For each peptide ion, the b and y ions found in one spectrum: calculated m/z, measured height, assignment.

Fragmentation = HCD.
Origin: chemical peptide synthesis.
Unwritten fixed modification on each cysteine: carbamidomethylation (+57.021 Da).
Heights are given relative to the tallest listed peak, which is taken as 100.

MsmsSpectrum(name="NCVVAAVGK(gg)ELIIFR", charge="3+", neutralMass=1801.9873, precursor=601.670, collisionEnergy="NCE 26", peaks=[(175.1190, 8, "y1"), (274.6814, 1, "y4^2"), (275.0808, 68, "b2"), (322.1874, 17, "y2"), (331.2234, 1, "y5^2"), (374.1493, 33, "b3"), (435.2714, 34, "y3"), (473.2177, 12, "b4"), (507.2635, 2, "b9^2"), (516.8137, 8, "y7^2"), (544.2548, 7, "b5"), (545.3244, 27, "y8^2"), (548.3555, 33, "y4"), (571.7848, 3, "b10^2"), (594.8586, 21, "y9^2"), (615.2919, 13, "b6"), (628.3268, 2, "b11^2"), (630.3771, 23, "y10^2"), (661.4396, 24, "y5"), (665.8957, 61, "y11^2"), (684.8688, 1, "b12^2"), (714.3604, 10, "b7"), (715.4299, 100, "y12^2"), (764.9641, 92, "y13^2"), (771.3818, 2, "b8"), (790.4822, 29, "y6"), (844.9794, 7, "y14^2"), (1032.6200, 5, "y7"), (1089.6415, 24, "y8"), (1142.5623, 1, "b10"), (1188.7100, 5, "y9"), (1259.7471, 3, "y10"), (1330.7842, 2, "y11")])

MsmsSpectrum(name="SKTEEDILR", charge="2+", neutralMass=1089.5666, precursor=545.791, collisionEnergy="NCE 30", peaks=[(175.1190, 9, "y1"), (216.1343, 36, "b2"), (288.2030, 2, "y2"), (317.1819, 7, "b3"), (401.2871, 8, "y3"), (446.2245, 3, "b4"), (502.2746, 8, "y8^2"), (516.3140, 7, "y4"), (645.3566, 12, "y5"), (774.3992, 25, "y6"), (803.3781, 1, "b7"), (875.4469, 100, "y7")])

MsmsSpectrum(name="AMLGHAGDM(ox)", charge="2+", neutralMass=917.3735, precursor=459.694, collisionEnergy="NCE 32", peaks=[(166.0532, 89, "y1"), (203.0849, 53, "b2"), (281.0802, 14, "y2"), (338.1017, 7, "y3"), (358.6552, 3, "y7^2"), (409.1388, 39, "y4"), (424.1755, 4, "y8^2"), (510.2493, 11, "b5"), (546.1977, 36, "y5"), (581.2864, 3, "b6"), (603.2191, 68, "y6"), (638.3079, 5, "b7"), (716.3032, 100, "y7"), (753.3348, 7, "b8"), (847.3437, 8, "y8")])